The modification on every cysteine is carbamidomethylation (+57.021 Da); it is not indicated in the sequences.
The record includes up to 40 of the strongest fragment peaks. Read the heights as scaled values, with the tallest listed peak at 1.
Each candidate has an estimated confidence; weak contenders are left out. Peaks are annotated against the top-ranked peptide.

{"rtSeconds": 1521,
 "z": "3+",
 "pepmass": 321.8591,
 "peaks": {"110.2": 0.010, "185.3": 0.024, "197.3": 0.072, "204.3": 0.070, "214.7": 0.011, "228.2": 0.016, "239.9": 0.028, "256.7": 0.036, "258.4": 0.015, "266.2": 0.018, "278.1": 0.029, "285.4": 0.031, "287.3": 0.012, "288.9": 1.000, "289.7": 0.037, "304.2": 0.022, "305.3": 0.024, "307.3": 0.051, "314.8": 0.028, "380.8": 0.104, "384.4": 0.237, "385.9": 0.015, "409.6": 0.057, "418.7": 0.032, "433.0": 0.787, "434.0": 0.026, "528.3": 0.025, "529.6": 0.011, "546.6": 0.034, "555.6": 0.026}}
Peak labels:
204.3 y2 +GK
555.6 y5 +VHN(+0.98)
384.4 y7++ +VL
433.0 y8++ +P
288.9 y8+++
197.3 b2 +VP
380.8 b7++
ID: VPVLVHN(+0.98)GK, 90%
Modified residues: deamidation on N7
Calculated mass: 962.5549 Da
Mass error: +0.6 ppm
Bond coverage: 4 of 8
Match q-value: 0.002

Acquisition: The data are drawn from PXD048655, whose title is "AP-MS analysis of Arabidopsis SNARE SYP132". Species sampled: Arabidopsis thaliana. Digestion of the proteins employed trypsin. Peptides were fragmented with CID and the spectra were recorded on LTQ Orbitrap Elite. Low-resolution MS/MS; allow 0.5 m/z on fragment masses.